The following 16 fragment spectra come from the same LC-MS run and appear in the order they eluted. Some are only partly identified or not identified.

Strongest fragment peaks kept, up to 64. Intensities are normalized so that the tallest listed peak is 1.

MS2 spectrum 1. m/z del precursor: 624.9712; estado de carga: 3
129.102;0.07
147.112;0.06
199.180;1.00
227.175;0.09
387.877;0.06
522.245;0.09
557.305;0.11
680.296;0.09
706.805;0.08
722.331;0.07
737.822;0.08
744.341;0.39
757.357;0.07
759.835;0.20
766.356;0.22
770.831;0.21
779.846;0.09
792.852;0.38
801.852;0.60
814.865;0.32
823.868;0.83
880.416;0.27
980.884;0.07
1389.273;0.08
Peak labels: 147.112 [y1], 557.305 [y5], 766.356 [y14^2], 823.868 [y15^2], 880.416 [y16^2], 227.175 [b2], 522.245 [b9^2], 129.102 [y1-18], 757.357 [y14-18^2], 814.865 [y15-18^2], 199.180 [a2]
What it could be:
#1 LLDGTYKVDTATPANQK + a calcium ion in place of two protons (+37.947 Da) (site open) | 40%

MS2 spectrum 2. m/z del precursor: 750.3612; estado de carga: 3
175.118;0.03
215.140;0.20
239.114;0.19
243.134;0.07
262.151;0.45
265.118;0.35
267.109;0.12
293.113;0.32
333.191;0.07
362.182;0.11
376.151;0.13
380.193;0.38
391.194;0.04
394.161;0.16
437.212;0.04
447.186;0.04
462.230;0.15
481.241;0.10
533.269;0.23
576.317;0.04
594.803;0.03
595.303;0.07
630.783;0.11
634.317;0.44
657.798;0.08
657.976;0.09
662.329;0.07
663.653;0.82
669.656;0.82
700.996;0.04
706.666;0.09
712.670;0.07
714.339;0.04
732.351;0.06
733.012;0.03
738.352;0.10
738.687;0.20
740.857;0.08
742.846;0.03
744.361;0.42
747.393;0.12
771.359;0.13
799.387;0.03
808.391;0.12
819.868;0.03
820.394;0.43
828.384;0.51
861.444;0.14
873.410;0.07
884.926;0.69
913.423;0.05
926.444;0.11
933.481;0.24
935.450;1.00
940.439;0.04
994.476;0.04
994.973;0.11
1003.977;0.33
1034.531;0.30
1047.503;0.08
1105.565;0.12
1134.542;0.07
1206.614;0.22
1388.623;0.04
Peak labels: no assignments
What it could be: not identified

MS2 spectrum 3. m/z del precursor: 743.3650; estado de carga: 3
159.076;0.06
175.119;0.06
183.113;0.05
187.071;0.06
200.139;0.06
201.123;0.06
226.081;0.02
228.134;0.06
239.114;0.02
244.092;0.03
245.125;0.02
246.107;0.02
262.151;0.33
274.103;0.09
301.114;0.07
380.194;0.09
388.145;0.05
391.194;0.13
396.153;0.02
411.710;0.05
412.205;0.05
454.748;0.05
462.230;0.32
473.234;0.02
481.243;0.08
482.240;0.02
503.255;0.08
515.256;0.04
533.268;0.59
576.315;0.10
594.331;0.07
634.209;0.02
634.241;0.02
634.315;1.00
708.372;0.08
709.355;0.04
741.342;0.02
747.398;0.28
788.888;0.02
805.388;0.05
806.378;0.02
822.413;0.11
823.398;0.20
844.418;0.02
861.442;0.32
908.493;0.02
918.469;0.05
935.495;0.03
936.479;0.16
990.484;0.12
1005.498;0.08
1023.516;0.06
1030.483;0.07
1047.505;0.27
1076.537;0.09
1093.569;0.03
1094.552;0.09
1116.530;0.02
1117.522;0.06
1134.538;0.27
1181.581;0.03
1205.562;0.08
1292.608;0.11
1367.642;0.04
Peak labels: 175.119 [y1], 262.151 [y2], 391.194 [y3], 462.230 [y4], 533.268 [y5], 634.315 [y6], 747.398 [y7], 861.442 [y8], 990.484 [y9], 1047.505 [y10], 1134.538 [y11], 1292.608 [y13], 380.194 [b3], 481.243 [b4], 594.331 [b5], 708.372 [b6], 823.398 [b7], 412.205 [b7^2], 936.479 [b8], 1023.516 [b9], 1094.552 [b10], 1181.581 [b11], 1367.642 [b13], 741.342 [b14^2], 245.125 [y2-17], 515.256 [y5-18], 844.418 [y8-17], 1030.483 [y10-17], 1116.530 [y11-18], 1117.522 [y11-17], 576.315 [b5-18], 805.388 [b7-18], 918.469 [b8-18], 1005.498 [b9-18], 503.255 [b9-18^2], 1076.537 [b10-18], 788.888 [b15-18^2], 159.076 [int. SA], 183.113 [int. LS-18], 187.071 [int. GE], 200.139 [int. IN-28], 201.123 [int. LS], 226.081 [int. EN-18], 228.134 [int. IN], 239.114 [int. HT], 244.092 [int. EN], 246.107 [int. SAS], 274.103 [int. SGE], 301.114 [int. GEN], 388.145 [int. SGEN]
What it could be:
#1 LEHTINN(deam)LSASGENLTAAESR | 70%
#2 LEHTIN(deam)NLSASGENLTAAESR | 30%
Taxon: Bacillus subtilis

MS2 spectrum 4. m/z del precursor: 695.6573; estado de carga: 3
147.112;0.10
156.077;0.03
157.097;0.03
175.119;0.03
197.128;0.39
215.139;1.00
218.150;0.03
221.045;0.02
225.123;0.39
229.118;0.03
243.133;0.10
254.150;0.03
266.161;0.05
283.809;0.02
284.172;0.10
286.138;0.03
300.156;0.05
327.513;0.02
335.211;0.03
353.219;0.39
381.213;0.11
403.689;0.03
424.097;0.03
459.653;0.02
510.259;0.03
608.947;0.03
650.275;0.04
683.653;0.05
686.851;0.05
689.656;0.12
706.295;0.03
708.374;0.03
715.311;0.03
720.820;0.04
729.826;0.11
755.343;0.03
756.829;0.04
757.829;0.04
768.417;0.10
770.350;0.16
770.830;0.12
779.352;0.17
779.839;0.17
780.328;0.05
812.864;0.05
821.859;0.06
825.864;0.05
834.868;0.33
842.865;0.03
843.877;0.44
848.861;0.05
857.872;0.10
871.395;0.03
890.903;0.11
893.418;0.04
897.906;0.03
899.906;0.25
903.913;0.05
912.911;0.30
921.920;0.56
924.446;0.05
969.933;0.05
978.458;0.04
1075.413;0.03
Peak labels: 147.112 [y1], 284.172 [y2], 768.417 [y6], 729.826 [y12^2], 779.352 [y13^2], 843.877 [y14^2], 893.418 [y15^2], 921.920 [y16^2], 978.458 [y17^2], 243.133 [b2], 300.156 [b3], 969.933 [b17^2], 266.161 [y2-18], 720.820 [y12-18^2], 770.350 [y13-18^2], 770.830 [y13-17^2], 834.868 [y14-18^2], 912.911 [y16-18^2], 225.123 [b2-18], 381.213 [b4-18], 510.259 [b5-18], 842.865 [b15-18^2], 215.139 [a2], 689.656 [parent-18^3], 157.097 [int. GV], 229.118 [int. VE], 286.138 [int. GVE]
What it could be:
#1 ELGVEVYSVSTDTHFVHK plus a calcium ion in place of two protons (+37.947 Da), site not determined | 90%
Taxon: Bacillus subtilis

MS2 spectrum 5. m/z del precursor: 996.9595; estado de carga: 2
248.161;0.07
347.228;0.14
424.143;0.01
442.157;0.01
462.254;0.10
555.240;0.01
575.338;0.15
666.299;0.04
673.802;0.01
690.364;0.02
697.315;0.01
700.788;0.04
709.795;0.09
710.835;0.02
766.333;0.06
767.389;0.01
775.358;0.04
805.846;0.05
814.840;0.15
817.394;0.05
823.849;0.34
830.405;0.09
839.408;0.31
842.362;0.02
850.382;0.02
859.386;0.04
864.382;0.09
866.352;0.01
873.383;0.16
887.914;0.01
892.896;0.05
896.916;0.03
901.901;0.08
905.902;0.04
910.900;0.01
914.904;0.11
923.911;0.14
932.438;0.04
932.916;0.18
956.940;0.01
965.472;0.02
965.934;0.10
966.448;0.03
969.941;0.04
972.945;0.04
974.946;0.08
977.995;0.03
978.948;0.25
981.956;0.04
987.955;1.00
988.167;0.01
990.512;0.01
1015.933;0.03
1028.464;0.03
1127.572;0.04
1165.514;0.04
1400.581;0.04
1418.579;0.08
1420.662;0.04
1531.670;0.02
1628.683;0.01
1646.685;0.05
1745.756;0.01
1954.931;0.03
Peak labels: 248.161 [y2], 347.228 [y3], 462.254 [y4], 575.338 [y5], 842.362 [y7], 1028.464 [y9], 1165.514 [y10], 1420.662 [y13], 710.835 [y13^2], 767.389 [y14^2], 839.408 [y16^2], 896.916 [y17^2], 932.438 [y18^2], 965.472 [b10], 1418.579 [b14], 709.795 [b14^2], 1531.670 [b15], 766.333 [b15^2], 1646.685 [b16], 823.849 [b16^2], 1745.756 [b17], 873.383 [b17^2], 923.911 [b18^2], 830.405 [y16-18^2], 887.914 [y17-18^2], 442.157 [b5-18], 555.240 [b6-18], 697.315 [b8-18], 1400.581 [b14-18], 700.788 [b14-18^2], 1628.683 [b16-18], 814.840 [b16-18^2], 864.382 [b17-18^2], 914.904 [b18-18^2], 987.955 [parent-18^2]
What it could be:
#1 EADGSIAALHSVNDLDVTK + a calcium ion in place of two protons (+37.947 Da) (site open) | 90%
Taxon: Bacillus subtilis

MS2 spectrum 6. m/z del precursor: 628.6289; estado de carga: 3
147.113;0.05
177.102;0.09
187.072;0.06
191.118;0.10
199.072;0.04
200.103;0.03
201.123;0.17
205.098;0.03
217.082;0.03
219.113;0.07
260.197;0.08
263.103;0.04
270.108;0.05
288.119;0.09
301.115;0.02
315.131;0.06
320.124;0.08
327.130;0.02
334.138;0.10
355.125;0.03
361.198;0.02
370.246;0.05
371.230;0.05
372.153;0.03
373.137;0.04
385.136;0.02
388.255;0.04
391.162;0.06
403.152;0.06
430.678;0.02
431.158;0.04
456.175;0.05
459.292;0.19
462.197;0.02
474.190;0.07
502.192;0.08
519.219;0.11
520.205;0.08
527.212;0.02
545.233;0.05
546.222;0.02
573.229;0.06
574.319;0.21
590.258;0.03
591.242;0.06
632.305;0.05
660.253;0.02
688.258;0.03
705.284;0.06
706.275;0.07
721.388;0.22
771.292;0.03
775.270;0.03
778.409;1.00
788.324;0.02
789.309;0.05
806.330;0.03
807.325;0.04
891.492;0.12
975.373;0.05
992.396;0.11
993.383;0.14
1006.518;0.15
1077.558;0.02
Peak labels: 147.113 [y1], 260.197 [y2], 388.255 [y3], 459.292 [y4], 574.319 [y5], 721.388 [y6], 361.198 [y6^2], 778.409 [y7], 891.492 [y8], 1006.518 [y9], 1077.558 [y10], 219.113 [b2], 334.138 [b3], 519.219 [b5], 590.258 [b6], 705.284 [b7], 806.330 [b8], 992.396 [b10], 370.246 [y3-18], 371.230 [y3-17], 431.158 [b4-17], 502.192 [b5-17], 573.229 [b6-17], 688.258 [b7-17], 788.324 [b8-18], 789.309 [b8-17], 975.373 [b10-17], 191.118 [a2], 177.102 [int. GF-28], 187.072 [int. AD], 199.072 [int. DT-18], 200.103 [int. AQ], 205.098 [int. GF], 217.082 [int. DT], 263.103 [int. FD], 270.108 [int. ADT-18], 288.119 [int. ADT], 301.115 [int. ADN], 315.131 [int. DAQ], 320.124 [int. GFD], 372.153 [int. ADNA], 391.162 [int. GFDA], 462.197 [int. FDAQ]
What it could be:
#1 FADNAADTADIGFDAQLK picked at isotope +1 | 45%
#2 FADN(deam)AADTADIGFDAQLK | 40%
Taxon: Bacillus subtilis

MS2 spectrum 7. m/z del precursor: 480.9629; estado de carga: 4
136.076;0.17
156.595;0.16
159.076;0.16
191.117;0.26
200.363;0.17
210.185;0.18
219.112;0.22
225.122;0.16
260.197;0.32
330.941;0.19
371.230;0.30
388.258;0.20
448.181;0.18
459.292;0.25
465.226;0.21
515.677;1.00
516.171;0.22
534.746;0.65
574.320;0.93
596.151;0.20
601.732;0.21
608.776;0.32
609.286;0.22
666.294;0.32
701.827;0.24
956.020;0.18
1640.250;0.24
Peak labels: 260.197 [y2], 388.258 [y3], 459.292 [y4], 574.320 [y5], 608.776 [y11^2], 666.294 [y12^2], 701.827 [y13^2], 219.112 [b2], 448.181 [b4], 371.230 [y3-17], 191.117 [a2]
What it could be:
#1 FADNAADTADIGFDAQLK plus a potassium ion in place of a proton (+37.956 Da), site not determined | 90%
Taxon: Bacillus subtilis

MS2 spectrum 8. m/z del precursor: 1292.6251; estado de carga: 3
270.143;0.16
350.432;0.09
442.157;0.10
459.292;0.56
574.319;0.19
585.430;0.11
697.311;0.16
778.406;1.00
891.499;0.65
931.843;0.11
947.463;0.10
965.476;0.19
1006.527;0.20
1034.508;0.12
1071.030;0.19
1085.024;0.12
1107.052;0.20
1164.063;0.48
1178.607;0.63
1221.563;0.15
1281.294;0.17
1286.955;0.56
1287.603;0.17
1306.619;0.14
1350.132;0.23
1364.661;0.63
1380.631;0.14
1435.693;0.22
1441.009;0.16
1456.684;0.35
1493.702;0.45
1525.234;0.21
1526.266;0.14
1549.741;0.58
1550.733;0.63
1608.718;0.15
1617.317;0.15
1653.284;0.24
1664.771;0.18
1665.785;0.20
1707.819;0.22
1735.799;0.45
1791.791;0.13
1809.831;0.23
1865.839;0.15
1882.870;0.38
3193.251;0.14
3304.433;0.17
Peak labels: 459.292 [y4], 574.319 [y5], 778.406 [y7], 891.499 [y8], 1006.527 [y9], 1178.607 [y11], 1364.661 [y13], 1435.693 [y14], 1549.741 [y15], 1664.771 [y16], 1735.799 [y17], 1882.870 [y18], 1034.508 [y19^2], 1085.024 [y20^2], 965.476 [b10], 1380.631 [b14], 1493.702 [b15], 1608.718 [b16], 1707.819 [b17], 1071.030 [b20^2], 1164.063 [b22^2], 1865.839 [y18-17], 442.157 [b5-18], 697.311 [b8-18], 947.463 [b10-18], 1286.955 [parent-17^3], 1550.733 [y15 iso1], 1665.785 [y16 iso1]
What it could be:
#1 EADGSIAALHSVNDLDVTK(cam)FADNAADTADIGFDAQLK | 75%

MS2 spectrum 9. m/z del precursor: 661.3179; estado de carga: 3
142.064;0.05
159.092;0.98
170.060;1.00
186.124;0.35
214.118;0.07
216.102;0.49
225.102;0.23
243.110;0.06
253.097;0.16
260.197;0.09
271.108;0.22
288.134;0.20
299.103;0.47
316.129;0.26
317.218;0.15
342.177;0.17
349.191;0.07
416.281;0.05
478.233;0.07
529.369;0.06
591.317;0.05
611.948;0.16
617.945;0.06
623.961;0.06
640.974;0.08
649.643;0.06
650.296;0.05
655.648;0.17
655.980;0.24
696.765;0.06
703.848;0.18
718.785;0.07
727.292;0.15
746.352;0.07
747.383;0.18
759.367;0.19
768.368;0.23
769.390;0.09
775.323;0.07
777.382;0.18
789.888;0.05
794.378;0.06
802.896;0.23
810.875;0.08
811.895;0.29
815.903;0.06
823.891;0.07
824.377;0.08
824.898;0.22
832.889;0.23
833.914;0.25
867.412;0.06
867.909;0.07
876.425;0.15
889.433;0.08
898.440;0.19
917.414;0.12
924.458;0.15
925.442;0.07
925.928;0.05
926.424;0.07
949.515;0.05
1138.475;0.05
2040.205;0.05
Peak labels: 260.197 [y2], 317.218 [y3], 529.369 [y5], 769.390 [y15^2], 833.914 [y16^2], 898.440 [y17^2], 316.129 [b2], 925.928 [b17^2], 889.433 [y17-18^2], 917.414 [b17-17^2], 288.134 [a2], 655.648 [parent-17^3], 159.092 [Imm-W], 655.980 [parent-17^3 iso1], 926.424 [b17^2 iso1]
What it could be:
#1 WEEGGETLTPSLDLVGKI with a calcium ion in place of two protons (+37.947 Da) (unlocalised) | 40%

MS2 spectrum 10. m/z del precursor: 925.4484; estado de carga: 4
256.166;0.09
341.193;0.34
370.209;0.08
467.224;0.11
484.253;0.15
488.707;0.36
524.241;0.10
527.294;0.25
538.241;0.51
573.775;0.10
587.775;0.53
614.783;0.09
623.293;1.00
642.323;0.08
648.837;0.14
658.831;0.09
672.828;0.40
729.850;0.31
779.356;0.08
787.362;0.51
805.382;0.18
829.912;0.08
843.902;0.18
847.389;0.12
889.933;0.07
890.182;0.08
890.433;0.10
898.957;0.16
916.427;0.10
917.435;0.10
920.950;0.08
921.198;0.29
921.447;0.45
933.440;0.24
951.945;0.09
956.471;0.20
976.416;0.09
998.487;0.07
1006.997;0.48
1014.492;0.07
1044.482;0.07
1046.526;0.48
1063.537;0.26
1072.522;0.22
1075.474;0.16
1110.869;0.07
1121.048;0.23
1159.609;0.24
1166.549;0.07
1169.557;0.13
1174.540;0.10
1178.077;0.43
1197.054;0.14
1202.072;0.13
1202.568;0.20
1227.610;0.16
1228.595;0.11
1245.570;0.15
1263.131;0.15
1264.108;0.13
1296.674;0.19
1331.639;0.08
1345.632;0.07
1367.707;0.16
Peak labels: 341.193 [y3], 527.294 [y5], 642.323 [y6], 805.382 [y7], 933.440 [y8], 467.224 [y8^2], 1046.526 [y9], 1159.609 [y10], 1296.674 [y11], 648.837 [y11^2], 1367.707 [y12], 898.957 [y16^2], 956.471 [y17^2], 1006.997 [y18^2], 1063.537 [y19^2], 1121.048 [y20^2], 1178.077 [y21^2], 1227.610 [y22^2], 1263.131 [y23^2], 1072.522 [y29^3], 889.933 [y32^4], 256.166 [b3], 370.209 [b4], 484.253 [b5], 976.416 [b9], 1075.474 [b10], 1174.540 [b11], 1245.570 [b12], 787.362 [y7-18], 916.427 [y8-17], 998.487 [y18-17^2], 1169.557 [y21-17^2], 920.950 [parent-18^4], 921.198 [parent-17^4], 890.182 [y32^4 iso1], 890.433 [y32^4 iso2], 917.435 [y8-17 iso1], 921.447 [parent-17^4 iso1]
What it could be:
#1 AALNNPEVEVVAVNDLTDANMLAHLLQYDSVHGK + a calcium ion in place of two protons (+37.947 Da) (site open) | 90%
Taxon: Bacillus subtilis

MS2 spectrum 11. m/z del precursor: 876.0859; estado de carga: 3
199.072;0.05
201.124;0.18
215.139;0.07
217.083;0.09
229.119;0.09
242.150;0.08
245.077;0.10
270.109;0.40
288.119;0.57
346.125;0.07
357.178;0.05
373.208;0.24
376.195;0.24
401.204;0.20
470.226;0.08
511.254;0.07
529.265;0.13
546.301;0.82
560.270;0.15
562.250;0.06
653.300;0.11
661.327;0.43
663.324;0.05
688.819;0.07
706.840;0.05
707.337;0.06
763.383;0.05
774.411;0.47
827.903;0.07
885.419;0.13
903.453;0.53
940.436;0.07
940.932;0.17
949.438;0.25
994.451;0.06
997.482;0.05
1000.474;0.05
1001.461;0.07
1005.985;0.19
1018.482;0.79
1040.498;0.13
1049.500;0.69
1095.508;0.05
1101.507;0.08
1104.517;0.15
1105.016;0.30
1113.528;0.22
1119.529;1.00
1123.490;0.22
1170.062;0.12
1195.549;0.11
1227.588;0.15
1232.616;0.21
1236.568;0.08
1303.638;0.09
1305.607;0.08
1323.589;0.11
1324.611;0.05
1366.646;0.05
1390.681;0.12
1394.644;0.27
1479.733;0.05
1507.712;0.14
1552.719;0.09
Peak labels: 376.195 [y3], 546.301 [y5], 661.327 [y6], 774.411 [y7], 903.453 [y8], 1018.482 [y9], 1119.529 [y10], 560.270 [y10^2], 1232.616 [y11], 1303.638 [y12], 1390.681 [y13], 827.903 [y15^2], 885.419 [y16^2], 949.438 [y17^2], 1005.985 [y18^2], 1049.500 [y19^2], 1113.528 [y20^2], 1170.062 [y21^2], 1227.588 [y22^2], 288.119 [b3], 401.204 [b4], 529.265 [b5], 1123.490 [b10], 1236.568 [b11], 1394.644 [b13], 1000.474 [y9-18], 1001.461 [y9-17], 940.436 [y17-18^2], 940.932 [y17-17^2], 1040.498 [y19-18^2], 1104.517 [y20-18^2], 1105.016 [y20-17^2], 270.109 [b3-18], 511.254 [b5-18], 1305.607 [b12-18], 373.208 [a4], 1366.646 [a13], 199.072 [int. TD-18], 201.124 [int. SI], 215.139 [int. LT], 217.083 [int. TD], 229.119 [int. DL], 242.150 [int. LQ], 245.077 [int. DE], 346.125 [int. TDE], 357.178 [int. DLQ]
What it could be:
#1 ATDLQSIQDEISALTDEIDGISNR plus a sodium ion in place of a proton (+21.982 Da), site not determined | 90%
Taxon: Bacillus subtilis

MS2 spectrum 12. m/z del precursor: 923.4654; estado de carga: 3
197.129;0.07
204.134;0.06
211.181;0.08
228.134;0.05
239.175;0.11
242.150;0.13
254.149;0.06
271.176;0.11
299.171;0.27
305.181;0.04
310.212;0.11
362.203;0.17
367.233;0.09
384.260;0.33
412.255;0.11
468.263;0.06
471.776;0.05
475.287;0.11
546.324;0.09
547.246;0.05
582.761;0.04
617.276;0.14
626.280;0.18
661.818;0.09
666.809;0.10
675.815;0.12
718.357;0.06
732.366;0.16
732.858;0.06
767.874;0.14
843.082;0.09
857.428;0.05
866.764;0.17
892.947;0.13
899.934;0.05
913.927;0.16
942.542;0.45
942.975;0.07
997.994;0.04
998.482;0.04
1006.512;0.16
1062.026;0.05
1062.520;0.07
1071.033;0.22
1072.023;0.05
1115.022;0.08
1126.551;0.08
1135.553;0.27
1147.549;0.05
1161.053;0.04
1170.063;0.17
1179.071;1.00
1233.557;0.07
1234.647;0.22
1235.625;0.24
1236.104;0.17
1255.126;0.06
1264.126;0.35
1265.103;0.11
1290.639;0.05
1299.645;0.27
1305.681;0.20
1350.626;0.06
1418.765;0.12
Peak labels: no assignments
What it could be: no confident match

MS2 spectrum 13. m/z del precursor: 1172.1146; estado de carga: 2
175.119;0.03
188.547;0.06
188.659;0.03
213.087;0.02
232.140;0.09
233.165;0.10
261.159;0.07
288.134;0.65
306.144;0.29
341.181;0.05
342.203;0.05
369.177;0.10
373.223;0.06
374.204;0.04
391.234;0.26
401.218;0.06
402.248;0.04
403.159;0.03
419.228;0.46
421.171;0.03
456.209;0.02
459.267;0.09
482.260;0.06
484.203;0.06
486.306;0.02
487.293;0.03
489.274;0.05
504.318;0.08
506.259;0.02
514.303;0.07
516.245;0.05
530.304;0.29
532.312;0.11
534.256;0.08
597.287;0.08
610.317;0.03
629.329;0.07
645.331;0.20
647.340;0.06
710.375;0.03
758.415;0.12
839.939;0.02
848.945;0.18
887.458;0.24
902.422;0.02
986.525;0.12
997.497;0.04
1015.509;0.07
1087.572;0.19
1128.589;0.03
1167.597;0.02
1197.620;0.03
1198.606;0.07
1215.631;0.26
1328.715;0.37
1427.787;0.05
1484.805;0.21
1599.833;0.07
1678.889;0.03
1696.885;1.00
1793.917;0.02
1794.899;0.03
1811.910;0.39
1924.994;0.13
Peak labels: 175.119 [y1], 232.140 [y2], 402.248 [y4], 459.267 [y5], 530.304 [y6], 645.331 [y7], 758.415 [y8], 887.458 [y9], 986.525 [y10], 1087.572 [y11], 1215.631 [y12], 1328.715 [y13], 1427.787 [y14], 1484.805 [y15], 1599.833 [y16], 1696.885 [y17], 848.945 [y17^2], 1811.910 [y18], 1924.994 [y19], 306.144 [b3], 419.228 [b4], 532.312 [b5], 647.340 [b6], 1015.509 [b10], 1128.589 [b11], 1197.620 [y12-18], 1198.606 [y12-17], 839.939 [y17-18^2], 1794.899 [y18-17], 288.134 [b3-18], 401.218 [b4-18], 514.303 [b5-18], 629.329 [b6-18], 997.497 [b10-18], 391.234 [a4], 504.318 [a5], 213.087 [int. DP], 233.165 [int. FI-28], 261.159 [int. FI], 342.203 [int. IID], 369.177 [int. PDGV], 482.260 [int. PDGVI], 489.274 [int. FIID], 610.317 [int. PDGVIQ]
What it could be:
#1 GTFIIDPDGVIQTVEIN(deam)AGGIGR | 99%
Mods: deamidation on N17
Theoretical neutral mass: 2342.2118 Da
Precursor mass error: +1.2 ppm
Bond coverage: 19 of 22
Taxon: Bacillus subtilis

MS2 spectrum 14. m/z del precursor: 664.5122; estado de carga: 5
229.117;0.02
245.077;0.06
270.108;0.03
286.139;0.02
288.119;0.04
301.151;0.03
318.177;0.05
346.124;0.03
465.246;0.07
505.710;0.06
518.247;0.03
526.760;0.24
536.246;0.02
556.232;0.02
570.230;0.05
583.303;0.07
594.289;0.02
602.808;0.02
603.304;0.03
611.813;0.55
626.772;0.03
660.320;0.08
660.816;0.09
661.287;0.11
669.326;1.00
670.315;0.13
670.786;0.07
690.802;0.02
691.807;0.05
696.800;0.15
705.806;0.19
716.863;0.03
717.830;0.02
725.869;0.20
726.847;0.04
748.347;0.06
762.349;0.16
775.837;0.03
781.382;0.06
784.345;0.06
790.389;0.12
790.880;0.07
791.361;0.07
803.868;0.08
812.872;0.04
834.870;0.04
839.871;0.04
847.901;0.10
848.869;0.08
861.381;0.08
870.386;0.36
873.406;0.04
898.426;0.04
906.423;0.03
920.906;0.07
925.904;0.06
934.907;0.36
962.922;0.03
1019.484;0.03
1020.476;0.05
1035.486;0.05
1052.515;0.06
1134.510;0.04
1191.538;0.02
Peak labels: 318.177 [y3], 465.246 [y4], 594.289 [y5], 1052.515 [y9], 526.760 [y9^2], 583.303 [y10^2], 611.813 [y11^2], 669.326 [y12^2], 725.869 [y13^2], 790.389 [y14^2], 847.901 [y15^2], 898.426 [y16^2], 288.119 [b3], 301.151 [y3-17], 1035.486 [y9-17], 518.247 [y9-17^2], 602.808 [y11-18^2], 603.304 [y11-17^2], 660.320 [y12-18^2], 660.816 [y12-17^2], 716.863 [y13-18^2], 781.382 [y14-18^2], 270.108 [b3-18], 229.117 [int. DL], 245.077 [int. DE], 286.139 [int. IDG], 346.124 [int. TDE]
What it could be:
#1 ATDLQSIQDEISALTDEIDGISNRTEFNGK plus a calcium ion in place of two protons (+37.947 Da), site not determined | 40%

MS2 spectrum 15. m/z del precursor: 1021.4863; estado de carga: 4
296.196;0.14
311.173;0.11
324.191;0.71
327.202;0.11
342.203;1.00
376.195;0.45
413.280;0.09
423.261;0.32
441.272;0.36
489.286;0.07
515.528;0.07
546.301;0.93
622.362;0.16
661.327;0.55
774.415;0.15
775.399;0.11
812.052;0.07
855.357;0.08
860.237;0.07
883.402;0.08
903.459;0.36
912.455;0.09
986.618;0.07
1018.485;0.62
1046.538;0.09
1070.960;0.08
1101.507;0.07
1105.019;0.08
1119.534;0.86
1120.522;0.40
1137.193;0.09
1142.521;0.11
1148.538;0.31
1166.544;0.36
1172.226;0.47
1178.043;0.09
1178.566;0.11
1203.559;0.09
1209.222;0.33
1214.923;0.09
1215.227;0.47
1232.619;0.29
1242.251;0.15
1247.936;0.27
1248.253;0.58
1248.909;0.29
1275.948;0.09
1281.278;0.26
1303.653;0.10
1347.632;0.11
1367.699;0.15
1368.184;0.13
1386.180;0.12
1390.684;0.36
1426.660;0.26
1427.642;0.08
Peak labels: 376.195 [y3], 489.286 [y4], 546.301 [y5], 661.327 [y6], 774.415 [y7], 903.459 [y8], 1018.485 [y9], 1119.534 [y10], 1232.619 [y11], 1303.653 [y12], 1390.684 [y13], 1178.043 [y21^2], 1148.538 [y32^3], 1172.226 [y33^3], 1247.936 [y35^3], 342.203 [b3], 441.272 [b4], 1101.507 [y10-18], 324.191 [b3-18], 423.261 [b4-18], 622.362 [b6-18], 912.455 [b18-18^2], 413.280 [a4], 327.202 [int. VVQ]
What it could be:
#1 ELVVQAGNTGTQDKATDLQSIQDEISALTDEIDGISNR, carrying a calcium ion in place of two protons (+37.947 Da) at an undetermined site | 40%

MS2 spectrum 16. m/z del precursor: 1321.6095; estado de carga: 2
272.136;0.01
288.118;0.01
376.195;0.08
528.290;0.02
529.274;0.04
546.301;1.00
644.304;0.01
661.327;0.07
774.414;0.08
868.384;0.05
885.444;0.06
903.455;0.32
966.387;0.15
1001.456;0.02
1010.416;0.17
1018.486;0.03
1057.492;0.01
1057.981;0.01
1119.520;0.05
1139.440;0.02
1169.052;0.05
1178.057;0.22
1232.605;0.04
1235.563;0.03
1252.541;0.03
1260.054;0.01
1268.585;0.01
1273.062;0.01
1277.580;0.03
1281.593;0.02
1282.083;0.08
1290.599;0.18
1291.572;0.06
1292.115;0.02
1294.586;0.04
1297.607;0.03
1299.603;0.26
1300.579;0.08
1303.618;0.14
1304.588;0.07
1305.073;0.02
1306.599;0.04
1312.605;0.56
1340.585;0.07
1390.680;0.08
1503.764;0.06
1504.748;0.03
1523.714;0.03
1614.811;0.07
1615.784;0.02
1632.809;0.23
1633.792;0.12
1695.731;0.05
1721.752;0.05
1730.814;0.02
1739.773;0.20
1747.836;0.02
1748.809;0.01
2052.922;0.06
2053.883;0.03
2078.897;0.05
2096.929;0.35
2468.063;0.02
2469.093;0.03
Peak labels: 376.195 [y3], 546.301 [y5], 661.327 [y6], 774.414 [y7], 903.455 [y8], 1018.486 [y9], 1119.520 [y10], 1232.605 [y11], 1390.680 [y13], 1503.764 [y14], 1632.809 [y15], 1057.492 [y19^2], 1178.057 [y21^2], 1235.563 [y22^2], 288.118 [b3], 1010.416 [b9], 1139.440 [b10], 1252.541 [b11], 1523.714 [b14], 1739.773 [b16], 2096.929 [b19], 2468.063 [b23], 272.136 [y2-17], 528.290 [y5-18], 529.274 [y5-17], 644.304 [y6-17], 885.444 [y8-18], 1001.456 [y9-17], 1614.811 [y15-18], 1615.784 [y15-17], 1169.052 [y21-18^2], 1277.580 [y23-17^2], 1721.752 [b16-18], 2078.897 [b19-18], 1312.605 [parent-18^2]
What it could be:
#1 ATDLQSIQDEISALTDEIDGISNR and a calcium ion in place of two protons (+37.947 Da), position not fixed by the fragments | 90%
Taxon: Bacillus subtilis

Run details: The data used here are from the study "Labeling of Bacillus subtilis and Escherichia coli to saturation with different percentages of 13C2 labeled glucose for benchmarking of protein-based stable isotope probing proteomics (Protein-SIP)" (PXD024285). Species in the dataset: Escherichia coli and Bacillus subtilis subsp. subtilis 6051-HGW. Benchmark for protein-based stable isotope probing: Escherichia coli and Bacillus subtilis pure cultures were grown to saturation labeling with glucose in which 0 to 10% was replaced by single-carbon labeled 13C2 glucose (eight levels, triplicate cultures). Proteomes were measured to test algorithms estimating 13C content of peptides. Conditions of this sample: strain: ATCC 6051; material: cells; medium: Bacillus minimal medium with glucose; treatment: glucose-2-13C labeling; dose: 0% 13C2 glucose (natural abundance). Digestion: trypsin. Acquisition details: instrument Q Exactive Plus, fragmentation HCD.